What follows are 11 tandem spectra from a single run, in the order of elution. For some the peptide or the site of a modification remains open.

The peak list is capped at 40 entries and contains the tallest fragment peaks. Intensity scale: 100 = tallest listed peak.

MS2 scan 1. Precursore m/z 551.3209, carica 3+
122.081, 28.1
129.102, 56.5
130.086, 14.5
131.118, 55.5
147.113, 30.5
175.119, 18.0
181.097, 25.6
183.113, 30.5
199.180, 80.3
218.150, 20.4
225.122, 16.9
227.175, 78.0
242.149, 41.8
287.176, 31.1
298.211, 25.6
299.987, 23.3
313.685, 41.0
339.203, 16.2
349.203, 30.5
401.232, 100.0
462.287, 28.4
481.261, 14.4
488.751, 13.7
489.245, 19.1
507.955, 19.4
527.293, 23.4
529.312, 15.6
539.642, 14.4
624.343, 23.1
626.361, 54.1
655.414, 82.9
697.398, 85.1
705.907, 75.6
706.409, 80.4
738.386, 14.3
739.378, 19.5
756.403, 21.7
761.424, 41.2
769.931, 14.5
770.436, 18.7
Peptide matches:
1. LQGGKEQKQPLQVAK (highly likely)
Calculated mass: 1650.9417 Da | Error: -0.5 ppm | Neutral mass: 1650.941 Da | Order not shown by the fragments: G3-Q9, P10-V13
Peak labels:
y1 147.113
y2 218.150
y6 655.414
y13++ 705.907
y14++ 769.931
b2 242.149
y1-H2O 129.102
y1-NH3 130.086
y13-NH3++ 697.398
y14-NH3++ 761.424
b2-NH3 225.122
int QPL 339.203
y13++ isotope 706.409
y14++ isotope 770.436

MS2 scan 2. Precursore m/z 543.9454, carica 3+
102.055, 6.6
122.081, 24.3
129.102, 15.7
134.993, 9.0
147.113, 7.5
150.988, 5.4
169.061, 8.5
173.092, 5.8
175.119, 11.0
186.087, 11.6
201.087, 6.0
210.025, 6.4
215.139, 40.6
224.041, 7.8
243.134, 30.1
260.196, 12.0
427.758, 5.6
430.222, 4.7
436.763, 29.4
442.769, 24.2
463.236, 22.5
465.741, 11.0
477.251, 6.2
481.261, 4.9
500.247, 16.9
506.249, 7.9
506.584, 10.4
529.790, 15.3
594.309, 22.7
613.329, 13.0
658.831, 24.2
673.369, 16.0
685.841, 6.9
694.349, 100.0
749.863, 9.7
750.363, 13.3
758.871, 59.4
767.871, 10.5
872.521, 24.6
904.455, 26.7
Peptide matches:
1. IEAEEKAAAQERER (almost certain)
Calculated mass: 1628.8118 Da | Error: +1.6 ppm | Neutral mass: 1628.814 Da | Order not shown by the fragments: A8-E13
Peak labels:
y1 175.119
y7++ 430.222
y8++ 465.741
y9++ 529.790
y10++ 594.309
y11++ 658.831
y12++ 694.349
y12+++ 463.236
y13++ 758.871
y13+++ 506.249
b2 243.134
y12-NH3++ 685.841
y13-H2O++ 749.863
y13-NH3++ 750.363
a2 215.139
int EA-CO 173.092
int EA 201.087
immonium E 102.055
y13+++ isotope 506.584

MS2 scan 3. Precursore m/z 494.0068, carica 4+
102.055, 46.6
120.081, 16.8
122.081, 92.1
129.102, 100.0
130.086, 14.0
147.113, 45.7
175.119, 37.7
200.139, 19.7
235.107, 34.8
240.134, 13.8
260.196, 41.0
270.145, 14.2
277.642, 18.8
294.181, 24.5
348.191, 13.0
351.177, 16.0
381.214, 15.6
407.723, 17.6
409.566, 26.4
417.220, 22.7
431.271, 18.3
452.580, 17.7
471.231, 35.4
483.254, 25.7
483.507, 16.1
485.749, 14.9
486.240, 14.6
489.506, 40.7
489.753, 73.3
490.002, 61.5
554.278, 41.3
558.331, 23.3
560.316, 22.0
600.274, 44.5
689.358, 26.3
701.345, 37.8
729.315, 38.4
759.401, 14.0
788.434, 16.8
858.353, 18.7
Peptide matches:
1. (carb)-ARAEEEEKAKVEEQKR (almost certain)
Calculated mass: 1971.9974 Da | Error: +0.4 ppm | Neutral mass: 1971.998 Da | Order not shown by the fragments: A1-E4, K8-K10, Q14-K15
Peak labels:
y1 175.119
y3 431.271
y4 560.316
y5 689.358
y6 788.434
y9++ 558.331
b4 471.231
b5 600.274
b6 729.315
b7 858.353
prec-H2O++++ 489.506
prec-NH3++++ 489.753
immonium E 102.055
prec-NH3++++ isotope 490.002

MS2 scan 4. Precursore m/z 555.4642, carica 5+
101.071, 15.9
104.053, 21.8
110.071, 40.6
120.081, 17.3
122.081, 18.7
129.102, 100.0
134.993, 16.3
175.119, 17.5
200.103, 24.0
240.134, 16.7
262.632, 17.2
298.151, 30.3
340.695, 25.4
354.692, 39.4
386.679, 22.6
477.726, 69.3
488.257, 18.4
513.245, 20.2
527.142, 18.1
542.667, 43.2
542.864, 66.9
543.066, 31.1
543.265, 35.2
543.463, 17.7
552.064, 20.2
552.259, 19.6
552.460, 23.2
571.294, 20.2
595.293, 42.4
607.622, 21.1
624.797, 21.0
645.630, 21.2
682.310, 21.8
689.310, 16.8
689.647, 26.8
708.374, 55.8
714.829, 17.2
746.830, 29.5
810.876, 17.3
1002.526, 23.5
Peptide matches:
1. HRTEALMDAQKEDFNSKHM(ox)ANQR (almost certain)
Calculated mass: 2772.2820 Da | Error: +0.9 ppm | Neutral mass: 2772.285 Da | Order not shown by the fragments: H1-E4, F14-K17, H18-M19, A20-Q22
Peak labels:
y1 175.119
y4 488.257
y6++ 386.679
y10++ 624.797
y11++ 682.310
y12++ 746.830
y13++ 810.876
y16+++ 645.630
y17+++ 689.310
b4++ 262.632
b5 595.293
b5++ 298.151
b6 708.374
b6++ 354.692
b8++ 477.726
b9++ 513.245
y5-CH4SO 571.294
y12-CH4SO++ 714.829
prec-CH4SO^5 542.667
int AQ 200.103
immonium Q 101.071
immonium M 104.053
immonium H 110.071
immonium F 120.081
prec-CH4SO^5 isotope 542.864
prec-CH4SO^5 2nd isotope 543.066
prec-CH4SO^5 3rd isotope 543.265
y17+++ isotope 689.647

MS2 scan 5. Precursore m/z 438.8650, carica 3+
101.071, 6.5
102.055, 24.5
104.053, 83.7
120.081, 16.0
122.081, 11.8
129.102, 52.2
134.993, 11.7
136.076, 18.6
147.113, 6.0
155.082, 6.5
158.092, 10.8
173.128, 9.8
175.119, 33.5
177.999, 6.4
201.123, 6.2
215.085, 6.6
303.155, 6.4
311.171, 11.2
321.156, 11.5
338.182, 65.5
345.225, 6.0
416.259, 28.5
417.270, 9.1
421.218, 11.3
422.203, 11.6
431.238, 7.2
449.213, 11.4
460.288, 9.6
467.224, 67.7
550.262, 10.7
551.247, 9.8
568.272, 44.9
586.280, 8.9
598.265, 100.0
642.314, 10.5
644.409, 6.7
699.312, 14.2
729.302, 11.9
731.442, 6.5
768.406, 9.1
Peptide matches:
1. Q(deam)AKQEMMEYR (more likely than not)
2. QAKQ(deam)EMMEYR (less likely)
Neutral mass: 1313.573 Da
Peak labels (first sequence):
y1 175.119
y2 338.182
y3 467.224
y4 598.265
y5 729.302
b5 586.280
y1-NH3 158.092
y2-NH3 321.156
y3-H2O 449.213
b3-H2O 311.171
b5-H2O 568.272
b6-H2O 699.312
a1 102.055
immonium Q 101.071
immonium M 104.053
immonium Y 136.076

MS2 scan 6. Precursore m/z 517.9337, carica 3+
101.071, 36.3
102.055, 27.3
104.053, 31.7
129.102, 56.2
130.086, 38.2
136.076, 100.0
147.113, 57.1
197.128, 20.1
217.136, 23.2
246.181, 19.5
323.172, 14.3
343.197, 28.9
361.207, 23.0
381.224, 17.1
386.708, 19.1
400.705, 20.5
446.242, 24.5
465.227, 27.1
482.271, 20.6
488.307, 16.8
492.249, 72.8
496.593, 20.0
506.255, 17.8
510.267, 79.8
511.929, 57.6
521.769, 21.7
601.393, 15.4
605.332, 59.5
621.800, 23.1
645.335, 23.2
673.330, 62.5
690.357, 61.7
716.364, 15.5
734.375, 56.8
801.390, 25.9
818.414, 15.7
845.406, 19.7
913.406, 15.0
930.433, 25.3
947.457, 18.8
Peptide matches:
1. QLREYQELMN(deam)VK (almost certain)
Calculated mass: 1550.7763 Da | Error: +1.9 ppm | Neutral mass: 1550.779 Da | Order not shown by the fragments: Q1-Y5
Peak labels:
y1 147.113
y2 246.181
y3 361.207
y4 492.249
y5 605.332
y6 734.375
b5 690.357
b6 818.414
b7 947.457
y1-H2O 129.102
y1-NH3 130.086
y3-H2O 343.197
y6-H2O 716.364
y7-NH3 845.406
b3-NH3 381.224
b4-NH3 510.267
b5-NH3 673.330
b6-NH3 801.390
b6-H2O++ 400.705
b7-NH3 930.433
b7-H2O++ 465.227
b8-H2O++ 521.769
a1 101.071
prec-H2O+++ 511.929
immonium E 102.055
immonium M 104.053
immonium Y 136.076

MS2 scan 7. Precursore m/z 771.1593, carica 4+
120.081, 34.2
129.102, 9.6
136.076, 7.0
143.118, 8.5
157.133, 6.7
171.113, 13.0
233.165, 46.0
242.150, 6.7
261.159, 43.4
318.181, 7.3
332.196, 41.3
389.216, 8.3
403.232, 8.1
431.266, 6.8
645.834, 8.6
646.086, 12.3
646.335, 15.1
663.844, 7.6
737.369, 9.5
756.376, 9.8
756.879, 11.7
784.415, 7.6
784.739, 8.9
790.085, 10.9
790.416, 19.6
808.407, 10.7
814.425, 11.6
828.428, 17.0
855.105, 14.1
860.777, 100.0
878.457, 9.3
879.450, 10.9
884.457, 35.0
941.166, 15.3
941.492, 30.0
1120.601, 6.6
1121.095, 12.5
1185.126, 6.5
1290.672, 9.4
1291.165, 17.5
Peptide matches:
1. LFAVAPNQN(deam)LKEQGLRDIASTPHELYR (about even)
2. LFAVAPNQ(deam)NLKEQGLRDIASTPHELYR (less likely)
3. LFAVAPN(deam)QNLKEQGLRDIASTPHELYR (less likely)
Neutral mass: 3080.608 Da
Peak labels (first sequence):
y6 814.425
y15++ 878.457
y19++ 1121.095
y20++ 1185.126
y20+++ 790.416
y21+++ 828.428
y22++ 1290.672
y22+++ 860.777
y23+++ 884.457
y25+++ 941.166
b2 261.159
b3 332.196
b4 431.266
b12++ 663.844
a2 233.165
int AV-CO 143.118
int AV 171.113
int AVA 242.150
int FAV 318.181
int FAVA 389.216
immonium F 120.081
immonium Y 136.076
y22++ isotope 1291.165

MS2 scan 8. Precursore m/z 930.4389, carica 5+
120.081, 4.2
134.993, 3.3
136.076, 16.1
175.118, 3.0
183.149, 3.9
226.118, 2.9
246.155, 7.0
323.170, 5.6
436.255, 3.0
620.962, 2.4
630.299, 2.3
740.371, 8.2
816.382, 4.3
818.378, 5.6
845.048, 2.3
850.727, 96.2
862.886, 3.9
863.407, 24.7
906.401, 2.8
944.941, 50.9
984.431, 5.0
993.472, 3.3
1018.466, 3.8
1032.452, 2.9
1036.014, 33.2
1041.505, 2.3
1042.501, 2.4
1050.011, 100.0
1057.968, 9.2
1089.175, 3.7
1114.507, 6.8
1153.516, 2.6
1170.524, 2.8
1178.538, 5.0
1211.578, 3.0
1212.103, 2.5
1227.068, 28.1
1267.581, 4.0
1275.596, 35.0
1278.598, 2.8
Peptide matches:
1. WMRENVPENSRPATGYPLPPQIFNESQYRGDYDAFFEAR (highly likely)
Calculated mass: 4647.1666 Da | Error: -1.8 ppm | Neutral mass: 4647.158 Da | Order not shown by the fragments: W1-V6, P7-G15, N24-E25, S26-D31, Y32-D33, A34-E37
Peak labels:
y1 175.118
y2 246.155
y6 740.371
y8 1018.466
y14++ 862.886
y16++ 984.431
y17++ 1057.968
y18++ 1114.507
y19++ 1178.538
y20++ 1227.068
y20+++ 818.378
y21++ 1275.596
y21+++ 850.727
b6 816.382
b15++ 863.407
b16++ 944.941
b16+++ 630.299
b17++ 993.472
b18++ 1050.011
b18-NH3++ 1041.505
int PQ 226.118
int PPQ 323.170
int LPPQ 436.255
immonium F 120.081
immonium Y 136.076

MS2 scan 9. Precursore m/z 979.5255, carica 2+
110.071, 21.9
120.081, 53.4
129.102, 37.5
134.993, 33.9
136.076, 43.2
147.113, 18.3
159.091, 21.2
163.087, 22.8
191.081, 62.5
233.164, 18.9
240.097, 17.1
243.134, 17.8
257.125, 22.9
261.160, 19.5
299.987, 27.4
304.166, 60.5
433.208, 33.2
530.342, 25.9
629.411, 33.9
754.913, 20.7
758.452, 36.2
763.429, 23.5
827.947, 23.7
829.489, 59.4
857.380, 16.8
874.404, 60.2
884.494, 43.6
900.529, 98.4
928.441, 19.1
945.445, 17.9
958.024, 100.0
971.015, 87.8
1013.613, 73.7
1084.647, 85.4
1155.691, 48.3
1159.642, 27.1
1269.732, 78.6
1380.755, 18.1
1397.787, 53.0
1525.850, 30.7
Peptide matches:
1. (carb)-FLEQQNAALAAEVNRLK (almost certain)
Calculated mass: 1957.0381 Da | Error: -0.9 ppm | Neutral mass: 1957.036 Da | Order not shown by the fragments: N14-L16
Peak labels:
y1 147.113
y4 530.342
y5 629.411
y6 758.452
y7 829.489
y8 900.529
y9 1013.613
y10 1084.647
y11 1155.691
y12 1269.732
y13 1397.787
y14 1525.850
y14++ 763.429
y15++ 827.947
y16++ 884.494
b1 191.081
b2 304.166
b3 433.208
b7 874.404
b8 945.445
y1-H2O 129.102
y13-NH3 1380.755
y14-NH3++ 754.913
b7-NH3 857.380
a1 163.087
prec-NH3++ 971.015
int LE 243.134
int QQ 257.125
immonium F 120.081

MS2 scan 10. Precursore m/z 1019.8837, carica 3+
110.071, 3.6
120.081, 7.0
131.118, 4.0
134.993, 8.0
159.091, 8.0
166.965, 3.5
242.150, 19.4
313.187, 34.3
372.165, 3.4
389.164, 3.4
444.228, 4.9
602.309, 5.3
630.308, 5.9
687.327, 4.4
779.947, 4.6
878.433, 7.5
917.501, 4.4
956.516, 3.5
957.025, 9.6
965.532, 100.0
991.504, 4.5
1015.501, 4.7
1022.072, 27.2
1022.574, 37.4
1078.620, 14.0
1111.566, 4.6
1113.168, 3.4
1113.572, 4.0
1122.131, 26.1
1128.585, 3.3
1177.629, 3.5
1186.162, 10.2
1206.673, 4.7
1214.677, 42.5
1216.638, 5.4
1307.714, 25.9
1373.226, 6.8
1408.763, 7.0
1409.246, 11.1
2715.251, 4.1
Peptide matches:
1. LQAMWGQSLLPPVSTSFTTGGLRIPFPR (highly likely)
Calculated mass: 3056.6270 Da | Error: +0.7 ppm | Neutral mass: 3056.629 Da | Order not shown by the fragments: L1-Q2, P11-R28
Peak labels:
y18++ 965.532
y19++ 1022.072
y20++ 1078.620
y21++ 1122.131
y22++ 1186.162
y24++ 1307.714
y25++ 1373.226
y26++ 1408.763
b2 242.150
b3 313.187
b4 444.228
b5 630.308
b6 687.327
b9 1015.501
b10 1128.585
y18-H2O++ 956.516
y18-NH3++ 957.025
b10-NH3 1111.566
a5 602.309
int WGQ 372.165
int AMW 389.164
immonium F 120.081
immonium W 159.091
y19++ isotope 1022.574

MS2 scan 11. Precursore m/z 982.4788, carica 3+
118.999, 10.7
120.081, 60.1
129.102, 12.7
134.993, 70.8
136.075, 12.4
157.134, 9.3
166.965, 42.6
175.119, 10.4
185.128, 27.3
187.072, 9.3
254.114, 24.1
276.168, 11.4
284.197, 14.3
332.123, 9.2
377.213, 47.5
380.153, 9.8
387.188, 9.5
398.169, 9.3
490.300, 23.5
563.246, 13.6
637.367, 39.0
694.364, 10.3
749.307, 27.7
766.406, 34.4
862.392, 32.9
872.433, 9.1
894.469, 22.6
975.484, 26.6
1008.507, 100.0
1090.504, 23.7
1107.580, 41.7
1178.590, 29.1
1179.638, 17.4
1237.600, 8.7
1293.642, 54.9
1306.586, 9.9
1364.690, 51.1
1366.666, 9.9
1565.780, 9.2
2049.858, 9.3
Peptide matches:
1. (carb)-TPSSYGAGELLDFSLADAVNQEFLTTR (highly likely)
Calculated mass: 2944.4090 Da | Error: +1.9 ppm | Neutral mass: 2944.415 Da | Order not shown by the fragments: T1-L15, D17-A18
Peak labels:
y1 175.119
y2 276.168
y3 377.213
y4 490.300
y5 637.367
y6 766.406
y7 894.469
y8 1008.507
y9 1107.580
y11 1293.642
y12 1364.690
b4-H2O 398.169
int LA-CO 157.134
int LA 185.128
int GE 187.072
int SLAD 387.188
int PSSYGA 563.246
immonium F 120.081
immonium Y 136.075

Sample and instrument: The sample was obtained from Homo sapiens. Deep proteome mapping of normal healthy human ureter tissue. Whole-tissue protein extract was prefractionated by OFFGel isoelectric focusing into 12 fractions, each digested and analysed separately, and the resulting proteome was compared qualitatively with urine, urinary exosome, kidney, bladder and prostate databases. Sample details: run type: fraction series; material: ureter tissue; clinical group: healthy; extract: whole tissue protein extract, OFFGel isoelectric focusing prefractionation, tryptic digest; method: Q Exactive, 120 min reversed-phase gradient, DDA; fraction: OFFGel fraction 4. The proteins underwent trypsin digestion. Fragmentation technique: HCD.